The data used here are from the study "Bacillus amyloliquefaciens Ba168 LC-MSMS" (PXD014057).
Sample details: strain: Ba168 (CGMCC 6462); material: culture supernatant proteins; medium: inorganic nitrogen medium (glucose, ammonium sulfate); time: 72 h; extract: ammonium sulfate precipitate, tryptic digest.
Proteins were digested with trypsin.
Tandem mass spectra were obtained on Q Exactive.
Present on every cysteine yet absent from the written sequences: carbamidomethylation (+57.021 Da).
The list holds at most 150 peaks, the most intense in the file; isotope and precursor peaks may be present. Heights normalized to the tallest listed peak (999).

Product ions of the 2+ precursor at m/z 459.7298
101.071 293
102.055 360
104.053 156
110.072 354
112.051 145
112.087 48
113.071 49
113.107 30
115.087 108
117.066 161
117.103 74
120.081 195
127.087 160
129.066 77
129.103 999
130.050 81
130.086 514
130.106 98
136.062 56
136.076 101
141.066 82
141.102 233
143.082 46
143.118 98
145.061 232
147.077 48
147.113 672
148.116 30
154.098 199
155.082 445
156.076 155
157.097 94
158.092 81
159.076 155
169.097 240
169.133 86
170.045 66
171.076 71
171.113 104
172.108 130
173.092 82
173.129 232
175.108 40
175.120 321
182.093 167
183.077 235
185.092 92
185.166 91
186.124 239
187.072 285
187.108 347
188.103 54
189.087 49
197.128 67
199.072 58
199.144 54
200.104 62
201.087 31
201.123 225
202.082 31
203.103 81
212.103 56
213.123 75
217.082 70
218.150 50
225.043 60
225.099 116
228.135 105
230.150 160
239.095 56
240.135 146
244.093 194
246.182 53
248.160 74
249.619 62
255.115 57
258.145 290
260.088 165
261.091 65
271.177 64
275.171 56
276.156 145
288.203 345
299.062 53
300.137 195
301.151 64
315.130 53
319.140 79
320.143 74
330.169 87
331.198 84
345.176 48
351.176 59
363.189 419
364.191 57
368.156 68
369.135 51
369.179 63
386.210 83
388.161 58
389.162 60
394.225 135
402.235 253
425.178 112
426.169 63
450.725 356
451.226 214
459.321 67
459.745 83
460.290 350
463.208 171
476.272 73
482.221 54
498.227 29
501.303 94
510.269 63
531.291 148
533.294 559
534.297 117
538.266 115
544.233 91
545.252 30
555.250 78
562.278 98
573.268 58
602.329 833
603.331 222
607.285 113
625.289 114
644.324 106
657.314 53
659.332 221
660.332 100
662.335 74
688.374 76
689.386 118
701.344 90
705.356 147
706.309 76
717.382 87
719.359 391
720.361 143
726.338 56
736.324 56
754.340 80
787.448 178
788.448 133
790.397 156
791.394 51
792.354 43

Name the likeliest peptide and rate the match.
QAGEGLSEK - 99%

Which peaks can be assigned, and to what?
101.07 a1 | 102.06 E immonium | 129.10 y1-H2O | 130.09 y1-NH3 | 130.11 y1-H2O 13C | 147.11 y1 | 148.12 y1 13C | 172.11 a2 | 182.09 b2-H2O | 183.08 b2-NH3 | 200.10 b2 | 244.09 internal GEG | 258.15 y2-H2O | 276.16 y2 | 315.13 internal AGEG | 330.17 internal LSE | 345.18 y3-H2O | 351.18 y7-H2O^2 | 363.19 y3 | 364.19 y3 13C | 368.16 b4-H2O | 425.18 b5-H2O | 450.73 p-H2O^2 | 451.23 p-H2O^2 13C | 476.27 y4 | 533.29 y5 | 534.30 y5 13C | 538.27 b6-H2O | 644.32 y6-H2O | 662.34 y6 | 701.34 y7-H2O | 719.36 y7 | 720.36 y7 13C | 754.34 b8-H2O | 790.40 y8 | 791.39 y8 13C

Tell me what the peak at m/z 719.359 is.
m/z 719.359 is due to y7, that is, the last 7 residues (GEGLSEK), charge 1+.